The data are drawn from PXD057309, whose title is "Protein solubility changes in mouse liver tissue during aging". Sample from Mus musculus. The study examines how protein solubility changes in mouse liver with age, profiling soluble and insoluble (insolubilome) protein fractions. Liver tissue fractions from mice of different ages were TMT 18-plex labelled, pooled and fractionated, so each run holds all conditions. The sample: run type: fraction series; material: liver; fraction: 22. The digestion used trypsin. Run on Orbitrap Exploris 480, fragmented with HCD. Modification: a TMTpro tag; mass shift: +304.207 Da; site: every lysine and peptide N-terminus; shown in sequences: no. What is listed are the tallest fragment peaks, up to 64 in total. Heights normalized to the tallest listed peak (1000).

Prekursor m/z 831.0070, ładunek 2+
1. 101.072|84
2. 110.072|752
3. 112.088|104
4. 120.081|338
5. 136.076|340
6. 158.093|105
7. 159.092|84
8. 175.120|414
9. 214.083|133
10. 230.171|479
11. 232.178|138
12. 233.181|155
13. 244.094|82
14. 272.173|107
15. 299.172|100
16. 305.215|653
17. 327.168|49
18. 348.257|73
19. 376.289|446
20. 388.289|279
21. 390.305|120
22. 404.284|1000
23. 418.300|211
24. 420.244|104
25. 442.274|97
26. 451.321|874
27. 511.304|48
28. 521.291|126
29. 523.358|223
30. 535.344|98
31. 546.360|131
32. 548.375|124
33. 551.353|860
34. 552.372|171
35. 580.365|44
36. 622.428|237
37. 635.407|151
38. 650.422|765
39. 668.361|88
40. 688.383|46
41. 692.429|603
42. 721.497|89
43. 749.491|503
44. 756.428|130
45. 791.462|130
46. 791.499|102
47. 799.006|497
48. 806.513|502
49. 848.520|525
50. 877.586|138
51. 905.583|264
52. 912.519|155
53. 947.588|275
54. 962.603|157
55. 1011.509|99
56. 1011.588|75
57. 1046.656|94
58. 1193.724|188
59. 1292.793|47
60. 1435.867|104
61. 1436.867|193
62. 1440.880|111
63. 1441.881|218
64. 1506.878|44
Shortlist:
  VFVVGVGM(ox)TK | secure
Chemical formula: C64[13C]14H131N13[15N]4O19S
Explained intensity: 65%
Bonds covered: 9 of 9
From protein: Sterol carrier protein 2 (Scp2, P32020)
Protein positions: 14-23
Species: Mus musculus
Peak identities:
120.08 → F immonium
305.22 → whole tag
376.29 → a1+
404.28 → b1+
451.32 → y1+
523.36 → a2+
535.34 → y2-NH3+
551.35 → b2+
552.37 → y2+
622.43 → a3+
635.41 → y3-CH4SO+
650.42 → b3+
692.43 → y4-CH4SO+
721.50 → a4+
749.49 → b4+
756.43 → y4+
791.50 → y5-CH4SO+
799.01 → p-CH4SO++
806.51 → b5+
848.52 → y6-CH4SO+
877.59 → a6+
905.58 → b6+
912.52 → y6+
947.59 → y7-CH4SO+
962.60 → b7+
1011.59 → y7+
1046.66 → y8-CH4SO+
1193.72 → y9-CH4SO+